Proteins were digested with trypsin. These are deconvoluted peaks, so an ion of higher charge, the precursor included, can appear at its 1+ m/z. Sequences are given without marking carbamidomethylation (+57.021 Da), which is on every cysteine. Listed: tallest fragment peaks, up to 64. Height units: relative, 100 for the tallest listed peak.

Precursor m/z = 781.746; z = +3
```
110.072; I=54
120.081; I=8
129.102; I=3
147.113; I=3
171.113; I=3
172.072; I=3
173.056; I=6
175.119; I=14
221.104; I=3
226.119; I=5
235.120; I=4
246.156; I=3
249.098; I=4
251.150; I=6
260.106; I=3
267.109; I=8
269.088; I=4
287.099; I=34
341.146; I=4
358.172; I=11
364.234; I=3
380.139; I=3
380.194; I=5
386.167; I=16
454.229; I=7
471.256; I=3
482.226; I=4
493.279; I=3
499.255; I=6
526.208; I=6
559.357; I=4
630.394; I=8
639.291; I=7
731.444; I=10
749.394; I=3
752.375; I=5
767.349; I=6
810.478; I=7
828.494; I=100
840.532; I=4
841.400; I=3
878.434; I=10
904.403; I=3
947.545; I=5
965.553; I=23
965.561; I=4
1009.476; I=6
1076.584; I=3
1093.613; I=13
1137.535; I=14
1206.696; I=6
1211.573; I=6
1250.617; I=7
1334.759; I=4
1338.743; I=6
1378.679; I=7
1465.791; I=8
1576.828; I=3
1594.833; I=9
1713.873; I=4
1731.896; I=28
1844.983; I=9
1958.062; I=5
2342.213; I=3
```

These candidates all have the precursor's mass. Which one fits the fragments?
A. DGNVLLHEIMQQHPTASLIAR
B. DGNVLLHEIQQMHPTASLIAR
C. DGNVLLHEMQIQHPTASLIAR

Selected: C, DGNVLLHEMQIQHPTASLIAR.

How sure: 0.99
Ion assignments:
828.494,y(8)
110.072,Imm-H
287.099,b(3)
1731.896,y(15)
965.553,y(9)
386.167,b(4)
1137.535,b(10)
175.119,y(1)
1093.613,y(10)
358.172,a(4)
731.444,y(7)
878.434,b(8)
1844.983,y(16)
1594.833,y(14)
1465.791,y(13)
267.109,internal HE
630.394,y(6)
1378.679,b(12)
1250.617,b(11)
810.478,y(8)-H2O
1206.696,y(11)
173.056,b(2)
526.208,internal HEMQ
1009.476,b(9)
251.150,internal LH
499.255,b(5)
380.194,internal LHE
1958.062,y(17)
947.545,y(9)-H2O
1713.873,y(15)-H2O
559.357,y(5)
235.120,internal HP
482.226,b(5)-NH3
1334.759,y(12)
269.088,b(3)-H2O
249.098,internal HE-H2O
172.072,internal GN
749.394,b(7)
1576.828,y(14)-H2O
471.256,a(5)
1076.584,y(10)-NH3
364.234,internal LLH
246.156,y(2)
493.279,internal LLHE
260.106,internal MQ